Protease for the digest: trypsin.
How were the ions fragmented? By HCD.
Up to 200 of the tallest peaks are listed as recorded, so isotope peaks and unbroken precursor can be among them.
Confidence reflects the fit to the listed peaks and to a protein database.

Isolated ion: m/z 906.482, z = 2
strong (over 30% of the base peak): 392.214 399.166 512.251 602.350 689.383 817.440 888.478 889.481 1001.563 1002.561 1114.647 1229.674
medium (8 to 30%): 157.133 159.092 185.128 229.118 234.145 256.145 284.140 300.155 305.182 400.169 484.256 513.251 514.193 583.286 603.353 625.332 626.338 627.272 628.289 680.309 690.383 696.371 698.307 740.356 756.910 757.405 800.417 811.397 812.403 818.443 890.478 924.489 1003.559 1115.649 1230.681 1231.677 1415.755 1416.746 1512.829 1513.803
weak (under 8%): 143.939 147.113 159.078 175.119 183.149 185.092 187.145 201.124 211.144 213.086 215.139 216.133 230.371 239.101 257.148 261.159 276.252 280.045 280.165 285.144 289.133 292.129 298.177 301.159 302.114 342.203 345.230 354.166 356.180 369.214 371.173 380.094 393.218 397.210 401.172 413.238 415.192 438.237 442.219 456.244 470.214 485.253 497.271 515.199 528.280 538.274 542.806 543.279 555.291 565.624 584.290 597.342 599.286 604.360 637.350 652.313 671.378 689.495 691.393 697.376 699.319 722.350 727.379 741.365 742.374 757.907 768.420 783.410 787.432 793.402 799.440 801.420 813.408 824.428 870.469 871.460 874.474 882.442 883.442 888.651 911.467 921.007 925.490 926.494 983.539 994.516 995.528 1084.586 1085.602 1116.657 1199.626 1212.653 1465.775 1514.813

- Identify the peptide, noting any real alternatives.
  ALDPWDLLAQSPISASK
Certainty: very strong

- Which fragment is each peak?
  888.478 is y9 | 399.166 is int(DPW) | 1001.563 is y10 | 602.350 is y6 | 689.383 is y7 | 889.481 is y9 isotope | 1229.674 is y12 | 512.251 is int(LDPW) | 392.214 is y4 | 1002.561 is y10 isotope | 1114.647 is y11 | 817.440 is y8 | 284.140 is int(PW) | 400.169 is int(DPW) isotope | 256.145 is int(PW-CO) | 811.397 is b7 | 1115.649 is y11 isotope | 514.193 is int(DPWD) | 800.417 is y8-NH3 | 1230.681 is y12 isotope | 690.383 is y7 isotope | 234.145 is y2 | 625.332 is int(PWDLL) | 818.443 is y8 isotope | 157.133 is a2 | 185.128 is b2 | 603.353 is y6 isotope | 300.155 is b3 | 890.478 is y9 2nd isotope | 757.405 is y14++ isotope | 305.182 is y3 | 756.910 is y14++ | 1003.559 is y10 2nd isotope | 513.251 is int(LDPW) isotope | 696.371 is int(PWDLLA) | 159.092 is W immonium | 812.403 is b7 isotope | 1415.755 is y13 | 626.338 is int(PWDLL) isotope | 583.286 is b5 | 924.489 is b8 | 680.309 is b6-H2O | 1231.677 is y12 2nd isotope | 229.118 is int(LD) | 925.490 is b8 isotope | 147.113 is y1 | 213.086 is int(DP) | 393.218 is y4 isotope | 871.460 is y9-NH3 | 302.114 is int(WD) | 757.907 is y14++ 2nd isotope | 397.210 is b4 | 1116.657 is y11 2nd isotope | 870.469 is y9-H2O | 342.203 is int(DLL) | 185.092 is int(SP) | 995.528 is b9 | 298.177 is int(SPI) | 285.144 is int(PW) isotope | 555.291 is a5 | 413.238 is int(DLLA) | 697.376 is int(PWDLLA) isotope | 801.420 is y8-NH3 isotope | 515.199 is int(DPWD) isotope | 401.172 is int(DPW) 2nd isotope | 1212.653 is y12-NH3 | 369.214 is a4 | 813.408 is b7 2nd isotope | 671.378 is y7-H2O | 926.494 is b8 2nd isotope | 257.148 is int(PW-CO) isotope | 456.244 is int(PISAS) | 604.360 is y6 2nd isotope | 201.124 is int(IS) | 211.144 is int(PI) | 528.280 is int(WDLL) | 301.159 is b3 isotope | 280.165 is int(SPI-H2O) | 584.290 is b5 isotope | 216.133 is y2-H2O | 183.149 is int(PI-CO) | 159.078 is int(SA)